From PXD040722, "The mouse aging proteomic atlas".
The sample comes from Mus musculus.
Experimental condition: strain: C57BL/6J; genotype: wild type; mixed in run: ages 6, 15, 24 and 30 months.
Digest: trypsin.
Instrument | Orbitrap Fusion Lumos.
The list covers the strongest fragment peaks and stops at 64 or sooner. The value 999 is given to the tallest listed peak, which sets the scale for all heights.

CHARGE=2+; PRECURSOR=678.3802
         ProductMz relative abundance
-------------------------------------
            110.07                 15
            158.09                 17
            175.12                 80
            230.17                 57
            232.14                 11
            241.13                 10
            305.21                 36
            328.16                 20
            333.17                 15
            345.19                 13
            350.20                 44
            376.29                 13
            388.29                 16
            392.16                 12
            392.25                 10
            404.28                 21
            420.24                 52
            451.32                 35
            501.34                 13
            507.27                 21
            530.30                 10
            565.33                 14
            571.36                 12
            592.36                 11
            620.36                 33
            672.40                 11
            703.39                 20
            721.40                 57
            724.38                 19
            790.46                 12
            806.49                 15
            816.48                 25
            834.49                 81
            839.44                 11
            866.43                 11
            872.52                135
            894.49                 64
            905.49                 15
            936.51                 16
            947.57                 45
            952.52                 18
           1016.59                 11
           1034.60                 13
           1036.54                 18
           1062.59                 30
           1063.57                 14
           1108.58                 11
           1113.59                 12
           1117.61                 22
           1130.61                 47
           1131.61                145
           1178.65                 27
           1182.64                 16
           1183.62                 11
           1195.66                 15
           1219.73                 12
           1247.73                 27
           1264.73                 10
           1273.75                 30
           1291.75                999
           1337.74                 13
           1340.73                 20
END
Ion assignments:
y1: 175.12
y8: 936.51
b1: 420.24
b2: 507.27
b3: 620.36
b4: 721.40
b5: 834.49
b6: 947.57
b7: 1034.60
y1-NH3: 158.09
y3-CH4SO: 345.19
y3-NH3: 392.16
y5-CH4SO: 571.36
y6-CH4SO: 672.40
y8-CH4SO: 872.52
b4-H2O: 703.39
b5-H2O: 816.48
b7-H2O: 1016.59
a1: 392.25
a3: 592.36
a5: 806.49
cleaved tag: 305.21
Leading candidate: (tmtpro)-DSITLISM(ox)R
Match probability: 99%
Elemental formula: C51[13C]7H103N13[15N]2O19S | Precursor mass error: +0.6 ppm | Precursor neutral mass: 1354.746 Da | Residues the ladder does not order: none